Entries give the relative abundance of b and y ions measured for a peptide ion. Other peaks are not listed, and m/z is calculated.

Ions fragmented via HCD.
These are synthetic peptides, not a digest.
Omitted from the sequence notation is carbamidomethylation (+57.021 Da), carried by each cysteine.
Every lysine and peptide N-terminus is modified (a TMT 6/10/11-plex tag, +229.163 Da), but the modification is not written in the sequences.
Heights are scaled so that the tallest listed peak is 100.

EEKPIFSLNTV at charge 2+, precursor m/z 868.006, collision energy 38
118.086 → 1 y1
219.134 → 10 y2
333.177 → 2 y3
359.213 → 13 b1
488.255 → 15 b2
528.329 → 44 b5++
601.863 → 60 b6++
645.379 → 100 b7++
701.921 → 34 b8++
758.942 → 61 b9++
809.466 → 10 b10++
845.513 → 17 b3
890.498 → 1 y8
942.566 → 2 b4
1055.650 → 7 b5
1202.719 → 6 b6
1247.756 → 3 y9
1289.751 → 6 b7
1402.835 → 3 b8

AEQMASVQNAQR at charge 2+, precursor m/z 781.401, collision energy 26
175.119 → 78 y1
301.207 → 46 b1
374.215 → 9 y3
430.250 → 75 b2
488.258 → 15 y4
558.308 → 35 b3
616.316 → 22 y5
689.349 → 49 b4
715.385 → 25 y6
760.386 → 100 b5
802.417 → 41 y7
847.418 → 35 b6
873.454 → 45 y8
946.487 → 38 b7
1004.494 → 41 y9
1074.545 → 35 b8
1132.553 → 68 y10
1188.588 → 10 b9
1259.625 → 32 b10
1261.595 → 60 y11
1387.684 → 42 b11

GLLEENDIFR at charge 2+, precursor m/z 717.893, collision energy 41
175.119 → 92 y1
287.192 → 49 b1
322.187 → 23 y2
400.276 → 62 b2
435.271 → 100 y3
513.360 → 57 b3
550.298 → 8 y4
642.402 → 59 b4
664.341 → 21 y5
771.445 → 34 b5
793.384 → 19 y6
885.488 → 12 b6
922.427 → 10 y7
1000.515 → 81 b7
1035.510 → 11 y8
1113.599 → 4 b8
1148.595 → 5 y9

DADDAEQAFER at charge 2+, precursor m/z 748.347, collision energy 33
175.119 → 76 y1
345.197 → 33 b1
416.234 → 10 b2
522.267 → 8 y4
531.261 → 46 b3
646.288 → 98 b4
650.326 → 32 y5
717.325 → 43 b5
846.368 → 60 b6
850.405 → 100 y7
965.432 → 62 y8
974.426 → 32 b7
1045.464 → 39 b8
1080.459 → 9 y9
1151.496 → 52 y10
1192.532 → 11 b9
1321.575 → 27 b10

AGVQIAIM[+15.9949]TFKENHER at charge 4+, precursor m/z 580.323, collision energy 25
358.229 → 5 b2
457.297 → 25 b3
479.577 → 10 y9+++
517.271 → 25 y10+++
521.286 → 10 y6++
540.950 → 20 y11+++
578.645 → 10 y12+++
585.356 → 85 b4
594.820 → 15 y7++
645.344 → 40 y8++
698.440 → 30 b5
718.861 → 100 y9++
769.477 → 40 b6
775.403 → 100 y10++
810.922 → 75 y11++
867.464 → 25 y12++
882.561 → 5 b7

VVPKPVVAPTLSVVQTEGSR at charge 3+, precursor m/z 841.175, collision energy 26
175.119 → 3 y1
319.172 → 11 y3
329.239 → 10 b1
428.307 → 22 b2
441.812 → 21 b4++
490.339 → 3 b5++
539.873 → 31 b6++
549.263 → 3 y5
589.407 → 58 b7++
624.926 → 100 b8++
637.341 → 10 y12++
672.859 → 3 y13++
673.452 → 3 b9++
677.321 → 4 y6
723.976 → 7 b10++
776.390 → 8 y7
780.518 → 10 b11++
820.454 → 9 y16++
824.034 → 9 b12++
873.568 → 10 b13++
875.458 → 4 y8
923.103 → 7 b14++
962.490 → 8 y9
987.132 → 4 b15++
1047.610 → 17 y18++
1075.574 → 2 y10
1097.144 → 11 y19++
1102.177 → 3 b17++
1248.844 → 4 b8
1273.675 → 21 y12
1344.712 → 11 y13
1443.780 → 4 y14
1639.901 → 2 y16

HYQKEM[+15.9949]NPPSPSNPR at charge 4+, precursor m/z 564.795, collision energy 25
175.119 → 3 y1
272.172 → 1 y2
285.653 → 9 y5++
329.679 → 3 b3++
339.208 → 3 b4+++
367.229 → 3 b1
377.696 → 5 y7++
382.222 → 8 b5+++
426.222 → 89 y8++
431.234 → 17 b6+++
469.248 → 85 b7+++
473.247 → 2 y4
483.244 → 3 y9++
501.599 → 46 b8+++
508.308 → 5 b4++
533.950 → 2 b9+++
562.961 → 11 b10+++
570.299 → 34 y5
572.829 → 10 b5++
646.347 → 14 b6++
657.331 → 19 y6
703.369 → 100 b7++
754.384 → 62 y7
843.937 → 4 b10++
851.437 → 22 y8
965.480 → 4 y9

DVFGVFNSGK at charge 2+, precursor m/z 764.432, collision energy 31
345.197 → 74 b1
376.276 → 61 y1
433.297 → 25 y2
444.266 → 79 b2
520.329 → 33 y3
591.334 → 50 b3
592.337 → 16 y9++
634.372 → 43 y4
648.355 → 41 b4
747.424 → 100 b5
781.441 → 95 y5
880.509 → 14 y6
894.492 → 32 b6
937.530 → 62 y7
1008.535 → 19 b7
1084.599 → 72 y8
1095.567 → 13 b8
1152.589 → 8 b9
1183.667 → 29 y9

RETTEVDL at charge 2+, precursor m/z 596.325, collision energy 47
132.102 → 41 y1
247.129 → 29 y2
346.197 → 5 y3
359.208 → 22 b4++
386.271 → 23 b1
423.730 → 100 b5++
473.264 → 7 b6++
515.314 → 6 b2
530.777 → 19 b7++
616.362 → 6 b3
717.409 → 9 b4
846.452 → 38 b5

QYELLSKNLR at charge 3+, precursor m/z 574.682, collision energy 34
175.119 → 78 y1
288.203 → 8 y2
358.229 → 48 b1
380.256 → 4 y4++
402.246 → 6 y3
423.772 → 17 y5++
480.314 → 11 y6++
521.292 → 22 b2
536.856 → 100 y7++
601.377 → 25 y8++
650.335 → 91 b3
660.900 → 48 b7++
682.909 → 85 y9++
717.922 → 93 b8++
763.419 → 61 b4
774.464 → 86 b9++
846.536 → 7 y5
876.503 → 8 b5
959.620 → 8 y6
1072.704 → 4 y7

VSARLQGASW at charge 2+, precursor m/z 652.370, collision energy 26
205.097 → 20 y1
292.129 → 44 y2
329.239 → 28 b1
442.779 → 16 b6++
471.290 → 8 b7++
506.809 → 32 b8++
550.325 → 100 b9++
884.552 → 8 b6
888.469 → 12 y8
975.501 → 92 y9
1012.610 → 20 b8
1099.642 → 24 b9

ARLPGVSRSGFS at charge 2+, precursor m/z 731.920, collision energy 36
106.050 → 4 y1
253.118 → 22 y2
301.207 → 35 b1
455.787 → 11 b7++
457.308 → 100 b2
533.838 → 82 b8++
570.393 → 24 b3
581.820 → 15 y11++
605.865 → 13 b10++
640.305 → 13 y6
679.399 → 80 b11++
893.448 → 87 y9
910.567 → 8 b7
1006.532 → 54 y10

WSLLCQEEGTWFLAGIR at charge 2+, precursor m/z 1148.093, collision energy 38
175.119 → 50 y1
288.203 → 4 y2
345.224 → 13 y3
416.250 → 91 b1
503.282 → 100 b2
529.346 → 19 y5
616.366 → 80 b3
676.414 → 11 y6
729.450 → 53 b4
862.493 → 14 y7
889.480 → 20 b5
963.541 → 5 y8
1017.539 → 13 b6
1020.562 → 34 y9
1146.582 → 15 b7
1275.624 → 7 b8
1278.648 → 8 y11
1332.646 → 5 b9
1406.706 → 11 y12
1433.693 → 5 b10
1566.737 → 12 y13
1679.821 → 5 y14